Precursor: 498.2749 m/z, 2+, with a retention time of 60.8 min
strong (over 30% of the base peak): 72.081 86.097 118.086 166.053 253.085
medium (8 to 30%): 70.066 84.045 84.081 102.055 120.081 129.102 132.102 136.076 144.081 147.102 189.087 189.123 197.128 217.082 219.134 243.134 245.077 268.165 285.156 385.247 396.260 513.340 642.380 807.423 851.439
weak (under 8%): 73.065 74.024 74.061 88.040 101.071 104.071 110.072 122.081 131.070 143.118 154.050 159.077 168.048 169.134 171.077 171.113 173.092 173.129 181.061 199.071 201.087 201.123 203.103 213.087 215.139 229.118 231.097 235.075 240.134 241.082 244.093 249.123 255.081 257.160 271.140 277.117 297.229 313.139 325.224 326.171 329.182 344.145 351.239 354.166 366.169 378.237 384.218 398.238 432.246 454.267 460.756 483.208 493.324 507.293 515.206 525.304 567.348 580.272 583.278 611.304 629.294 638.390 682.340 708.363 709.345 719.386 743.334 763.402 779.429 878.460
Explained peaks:
118.086	y1+ +V
189.123	y2+ +A
385.247	y4+ +PV
513.340	y5+ +K
642.380	y6+ +E
378.237	y7++ +I
241.082	b2+ +[-17.0265]-QE
354.166	b3+ +I
483.208	b4+ +E
611.304	b5+ +K
708.363	b6+ +P
807.423	b7+ +V
878.460	b8+ +A
171.113	y2-H2O+
84.045	a1+
213.087	a2+
326.171	a3+
779.429	a7+
268.165	internal PVA
325.224	internal KPV
396.260	internal KPVA
454.267	internal EKPV
70.066	P immonium
72.081	V immonium
84.081	K-NH3 immonium
86.097	L/I immonium
101.071	Q immonium
102.055	E immonium
Possible sequences:
1. [-17.0265]-QEIEKPVAV	confident, 99%
PTMs: cyclisation to pyroglutamate on the N-terminus
Monoisotopic mass: 994.5335 Da
Error: +1.7 ppm
Cleavages seen: 7 of 8
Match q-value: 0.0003
Protein's organism: Homo sapiens
Precursor neutral mass: 994.535 Da
Residues whose order the peaks leave open: Q1-E2

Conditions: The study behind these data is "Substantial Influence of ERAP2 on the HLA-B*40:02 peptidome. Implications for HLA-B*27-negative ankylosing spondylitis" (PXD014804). Species of origin: Homo sapiens. Conditions of this sample: strain: HMy2.C1R transfected with HLA-B*40:02; material: B lymphoblastoid cells; extract: HLA class I-bound peptides (W6/32 immunoaffinity, acid elution). Enzyme field: none; sample not digested. These are HCD spectra acquired on Q Exactive.